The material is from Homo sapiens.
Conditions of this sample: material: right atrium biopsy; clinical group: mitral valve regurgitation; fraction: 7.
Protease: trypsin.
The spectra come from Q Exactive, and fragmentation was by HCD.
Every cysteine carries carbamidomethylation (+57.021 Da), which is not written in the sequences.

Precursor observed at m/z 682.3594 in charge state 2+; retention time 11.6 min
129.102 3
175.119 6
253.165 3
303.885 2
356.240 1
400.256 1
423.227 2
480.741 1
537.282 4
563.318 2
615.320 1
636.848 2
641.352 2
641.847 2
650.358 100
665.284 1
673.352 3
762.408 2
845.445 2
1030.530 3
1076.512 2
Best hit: LRNAM[+15.9949]GSASATIR
Assignment confidence: 90%
Modifications: oxidation on M5; Theoretical neutral mass: 1362.7038 Da; Cleavages seen: 3 of 12; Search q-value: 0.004; From protein: Titin (TTN, Q8WZ42); Protein positions: 27874-27886; Taxon: Homo sapiens
Labelled peaks:
m/z 175.119: y1
m/z 762.408: y8
m/z 1076.512: b11
m/z 845.445: y9-CH4SO
m/z 1030.530: y11-CH4SO
m/z 253.165: b2-NH3
m/z 356.240: a3
m/z 650.358: precursor-CH4SO^2
m/z 673.352: precursor-H2O^2